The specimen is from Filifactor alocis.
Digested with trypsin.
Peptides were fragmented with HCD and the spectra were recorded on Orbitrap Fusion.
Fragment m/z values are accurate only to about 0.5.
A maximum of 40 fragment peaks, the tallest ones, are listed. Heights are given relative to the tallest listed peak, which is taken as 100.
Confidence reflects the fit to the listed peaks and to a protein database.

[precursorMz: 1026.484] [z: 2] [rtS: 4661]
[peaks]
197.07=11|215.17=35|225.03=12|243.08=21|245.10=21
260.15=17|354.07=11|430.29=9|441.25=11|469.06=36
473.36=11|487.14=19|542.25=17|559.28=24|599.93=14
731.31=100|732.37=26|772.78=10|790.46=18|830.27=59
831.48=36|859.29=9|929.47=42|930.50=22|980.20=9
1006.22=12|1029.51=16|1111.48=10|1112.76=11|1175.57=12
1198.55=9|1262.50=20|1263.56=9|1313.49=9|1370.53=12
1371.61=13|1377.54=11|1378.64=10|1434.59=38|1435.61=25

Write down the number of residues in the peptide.
19 residues.

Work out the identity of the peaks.
mz,ion
260.15,y2
430.29,y4
559.28,y5
731.31,y7
830.27,y8
929.47,y9
1175.57,y11
1262.50,y12
1377.54,y13
1434.59,y14
243.08,b2
487.14,b4
542.25,y5-17
225.03,b2-18
354.07,b3-18
469.06,b4-18
859.29,b8-18
1006.22,b9-18
215.17,a2
732.37,y7 iso1
930.50,y9 iso1
1263.56,y12 iso1
1378.64,y13 iso1
1435.61,y14 iso1

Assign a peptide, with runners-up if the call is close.
EIEDMGDSM[Oxidation]VVVGDEGIIK
Match confidence: very strong

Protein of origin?
DAK2 domain fusion protein YloV (HMPREF0389_00868, D6GQ93), residues 255 to 273.

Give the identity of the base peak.
The annotation at m/z 731.31 is y7, which stands for the last 7 residues (GDEGIIK), charge 1+.